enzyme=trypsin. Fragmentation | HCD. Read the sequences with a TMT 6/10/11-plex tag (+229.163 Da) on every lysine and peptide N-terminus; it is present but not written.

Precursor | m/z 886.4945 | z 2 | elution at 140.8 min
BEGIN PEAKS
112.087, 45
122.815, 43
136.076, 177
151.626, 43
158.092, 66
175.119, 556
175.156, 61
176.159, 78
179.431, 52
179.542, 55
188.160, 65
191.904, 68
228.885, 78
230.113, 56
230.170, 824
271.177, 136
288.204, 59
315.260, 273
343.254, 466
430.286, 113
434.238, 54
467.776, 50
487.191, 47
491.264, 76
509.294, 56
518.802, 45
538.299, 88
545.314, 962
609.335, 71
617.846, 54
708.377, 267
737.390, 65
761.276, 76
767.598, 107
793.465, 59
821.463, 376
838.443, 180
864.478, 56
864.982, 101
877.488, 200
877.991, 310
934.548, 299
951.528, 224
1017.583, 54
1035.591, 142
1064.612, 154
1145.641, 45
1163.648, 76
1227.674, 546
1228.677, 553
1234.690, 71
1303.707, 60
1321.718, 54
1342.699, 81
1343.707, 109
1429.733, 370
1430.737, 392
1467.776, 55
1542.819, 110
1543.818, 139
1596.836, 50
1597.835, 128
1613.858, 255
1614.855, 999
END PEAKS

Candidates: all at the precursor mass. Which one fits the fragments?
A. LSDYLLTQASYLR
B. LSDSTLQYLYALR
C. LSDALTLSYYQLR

Pick A, LSDYLLTQASYLR. Match counts for b and y ions: 21 for A, 8 for B and 8 for C.

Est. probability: 0.99
Labelled peaks:
  112.087 imm(R-NH3)
  136.076 imm(Y)
  158.092 y1-NH3
  175.119 y1
  230.113 internal TQ
  230.170 cleaved tag
  271.177 y2-NH3
  288.204 y2
  315.260 a1
  343.254 b1
  430.286 b2
  434.238 y3-NH3
  538.299 y4
  545.314 b3
  609.335 y5
  708.377 b4
  737.390 y6
  793.465 a5
  821.463 b5
  838.443 y7
  877.488 precursor-H2O(2+)
  877.991 precursor-H2O(2+) isotope
  934.548 b6
  951.528 y8
  1017.583 b7-H2O
  1035.591 b7
  1064.612 y9
  1145.641 b8-H2O
  1163.648 b8
  1227.674 y10
  1228.677 y10 isotope
  1234.690 b9
  1303.707 b10-H2O
  1321.718 b10
  1342.699 y11
  1343.707 y11 isotope
  1429.733 y12
  1430.737 y12 isotope